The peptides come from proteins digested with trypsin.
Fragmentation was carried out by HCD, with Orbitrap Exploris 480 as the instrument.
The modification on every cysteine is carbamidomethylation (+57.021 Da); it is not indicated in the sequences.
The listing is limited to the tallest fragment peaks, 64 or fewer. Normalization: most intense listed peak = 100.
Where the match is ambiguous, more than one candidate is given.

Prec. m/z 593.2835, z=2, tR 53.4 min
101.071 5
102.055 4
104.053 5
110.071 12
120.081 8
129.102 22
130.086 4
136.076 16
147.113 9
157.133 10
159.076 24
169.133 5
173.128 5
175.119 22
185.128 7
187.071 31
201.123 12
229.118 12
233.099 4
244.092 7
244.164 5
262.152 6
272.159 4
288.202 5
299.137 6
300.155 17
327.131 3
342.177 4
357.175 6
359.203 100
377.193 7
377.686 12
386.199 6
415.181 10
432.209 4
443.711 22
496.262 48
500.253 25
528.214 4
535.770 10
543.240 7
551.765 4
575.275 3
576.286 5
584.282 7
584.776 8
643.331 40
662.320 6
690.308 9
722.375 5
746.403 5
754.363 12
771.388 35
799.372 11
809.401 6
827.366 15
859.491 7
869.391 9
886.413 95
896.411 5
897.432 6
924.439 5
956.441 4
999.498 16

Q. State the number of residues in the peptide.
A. A total of 10 residues.

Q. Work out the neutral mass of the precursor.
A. 1184.552 Da, from (m/z − 1.00728) × 2.

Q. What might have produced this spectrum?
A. DAIDQFHPSR [99%]

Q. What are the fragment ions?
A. 101.07 (Imm-Q), 110.07 (Imm-H), 120.08 (Imm-F), 157.13 (internal AI-CO), 159.08 (a2), 175.12 (y1), 185.13 (internal AI), 187.07 (b2), 201.12 (internal ID-CO), 229.12 (internal ID), 244.09 (internal DQ), 262.15 (y2), 272.16 (a3), 300.16 (b3), 342.18 (y3-NH3), 357.18 (internal IDQ), 359.20 (y3), 377.19 (y6-H2O^2), 377.69 (y6-NH3^2), 386.20 (y6^2), 415.18 (b4), 443.71 (y7^2), 496.26 (y4), 500.25 (y8^2), 535.77 (y9^2), 543.24 (b5), 584.28 (precursor-H2O^2), 584.78 (precursor-NH3^2), 643.33 (y5), 690.31 (b6), 754.36 (y6-NH3), 771.39 (y6), 799.37 (a7), 827.37 (b7), 869.39 (y7-NH3), 886.41 (y7), 999.50 (y8)

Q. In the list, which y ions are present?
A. y1, y2, y3, y4, y5, y6, y7, y8 and y9.

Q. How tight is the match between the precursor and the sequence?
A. The computed m/z is 593.2860; the error is therefore -4.2 ppm.

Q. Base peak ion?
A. m/z 359.203 is identified as y3, representing the last 3 residues (PSR), charge 1+.

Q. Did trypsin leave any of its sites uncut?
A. None were missed.